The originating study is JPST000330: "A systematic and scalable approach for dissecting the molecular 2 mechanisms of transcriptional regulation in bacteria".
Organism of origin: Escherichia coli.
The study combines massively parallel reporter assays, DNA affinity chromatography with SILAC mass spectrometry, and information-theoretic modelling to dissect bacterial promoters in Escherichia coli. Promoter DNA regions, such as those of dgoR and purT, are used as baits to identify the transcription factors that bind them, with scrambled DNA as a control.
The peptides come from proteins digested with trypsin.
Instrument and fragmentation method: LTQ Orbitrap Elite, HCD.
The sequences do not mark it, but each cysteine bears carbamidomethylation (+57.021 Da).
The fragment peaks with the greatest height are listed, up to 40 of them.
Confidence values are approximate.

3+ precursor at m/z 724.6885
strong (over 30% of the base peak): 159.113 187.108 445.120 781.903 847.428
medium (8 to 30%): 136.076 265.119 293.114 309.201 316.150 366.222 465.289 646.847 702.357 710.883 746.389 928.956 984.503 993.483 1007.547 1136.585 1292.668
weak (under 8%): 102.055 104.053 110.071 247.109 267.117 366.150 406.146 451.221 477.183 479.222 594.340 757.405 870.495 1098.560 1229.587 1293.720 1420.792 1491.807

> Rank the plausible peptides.
1. SVEYMAAQGVEHLYEVGPGK(+8.01)	99%

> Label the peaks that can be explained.
309.201 = y(3), 366.222 = y(4), 465.289 = y(5), 594.340 = y(6), 757.405 = y(7), 870.495 = y(8), 1007.547 = y(9), 1136.585 = y(10), 1292.668 = y(12), 646.847 = y(12)++, 710.883 = y(13)++, 746.389 = y(14)++, 781.903 = y(15)++, 847.428 = y(16)++, 928.956 = y(17)++, 993.483 = y(18)++, 187.108 = b(2), 316.150 = b(3), 479.222 = b(4), 702.357 = y(13)-NH3++, 159.113 = a(2), 451.221 = a(4), 265.119 = int EY-CO, 293.114 = int EY, 366.150 = int YMA, 102.055 = immonium E, 104.053 = immonium M, 110.071 = immonium H, 136.076 = immonium Y

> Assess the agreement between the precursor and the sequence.
The calculated m/z is 724.6889, so the error is -0.5 ppm.